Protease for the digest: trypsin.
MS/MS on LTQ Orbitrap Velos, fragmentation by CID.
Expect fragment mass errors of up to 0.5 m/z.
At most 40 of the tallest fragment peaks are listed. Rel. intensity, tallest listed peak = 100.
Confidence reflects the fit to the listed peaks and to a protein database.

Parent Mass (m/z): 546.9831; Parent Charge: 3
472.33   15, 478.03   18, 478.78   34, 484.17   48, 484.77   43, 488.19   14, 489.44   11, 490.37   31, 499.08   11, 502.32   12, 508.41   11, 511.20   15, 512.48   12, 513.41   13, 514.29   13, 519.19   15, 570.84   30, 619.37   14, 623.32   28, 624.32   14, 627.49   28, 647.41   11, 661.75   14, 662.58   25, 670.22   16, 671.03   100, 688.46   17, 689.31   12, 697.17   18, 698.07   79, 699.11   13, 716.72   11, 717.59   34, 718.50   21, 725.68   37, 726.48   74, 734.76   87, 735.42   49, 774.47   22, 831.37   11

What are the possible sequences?
AVQSLDK[Label:2H(4)]NGVDLLMK[Label:2H(4)], high, 99%

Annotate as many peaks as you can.
490.37 [y4-H2O or y13 3+]; 508.41 [y4]; 513.41 [y9 2+]; 570.84 [y10 2+]; 623.32 [y5]; 624.32 [y5 M+1]; 627.49 [y11 2+]; 671.03 [y12 2+]; 734.76 [y13 2+]

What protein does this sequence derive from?
Actin-related protein 2/3 complex subunit 5 (ARPC5, O15511), residues 94 to 108.

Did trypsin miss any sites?
No site was missed.

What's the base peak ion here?
The peak at m/z 671.03 is y12 2+: the last 12 residues (SLDKNGVDLLMK), charge 2+.

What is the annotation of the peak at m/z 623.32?
Assignment for m/z 623.32: y5, i.e. the last 5 residues (DLLMK), charge 1+.